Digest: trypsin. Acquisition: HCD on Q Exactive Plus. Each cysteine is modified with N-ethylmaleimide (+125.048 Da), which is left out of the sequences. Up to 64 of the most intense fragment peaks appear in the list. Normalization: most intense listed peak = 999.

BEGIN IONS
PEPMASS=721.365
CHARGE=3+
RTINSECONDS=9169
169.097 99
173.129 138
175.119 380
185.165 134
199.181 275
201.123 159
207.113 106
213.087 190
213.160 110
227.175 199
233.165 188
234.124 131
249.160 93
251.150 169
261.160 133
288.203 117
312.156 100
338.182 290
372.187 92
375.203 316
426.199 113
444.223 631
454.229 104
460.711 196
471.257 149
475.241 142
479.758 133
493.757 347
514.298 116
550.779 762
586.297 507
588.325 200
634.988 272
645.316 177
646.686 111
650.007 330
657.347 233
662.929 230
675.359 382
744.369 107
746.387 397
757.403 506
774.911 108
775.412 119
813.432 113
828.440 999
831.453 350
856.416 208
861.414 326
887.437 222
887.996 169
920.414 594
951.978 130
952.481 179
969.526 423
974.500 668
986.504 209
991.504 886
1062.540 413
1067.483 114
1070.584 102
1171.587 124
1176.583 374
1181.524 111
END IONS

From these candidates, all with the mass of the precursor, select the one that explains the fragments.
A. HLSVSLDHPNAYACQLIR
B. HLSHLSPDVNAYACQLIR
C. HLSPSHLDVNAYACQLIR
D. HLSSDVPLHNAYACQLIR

Select B (HLSHLSPDVNAYACQLIR).

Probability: 0.99
Peak assignments: 175.12 is y1, 288.20 is y2, 757.40 is y5, 828.44 is y6, 991.50 is y7, 1062.54 is y8, 1176.58 is y9, 744.37 is y12²⁺, 251.15 is b2, 338.18 is b3, 475.24 is b4, 588.33 is b5, 675.36 is b6, 887.44 is b8, 444.22 is b8²⁺, 986.50 is b9, 493.76 is b9²⁺, 550.78 is b10²⁺, 1171.59 is b11, 586.30 is b11²⁺, 657.35 is b6-H2O, 173.13 is int(LS-CO), 199.18 is int(LI-CO), 201.12 is int(LS), 213.09 is int(PD), 227.18 is int(LI), 312.16 is int(PDV), 426.20 is int(PDVN)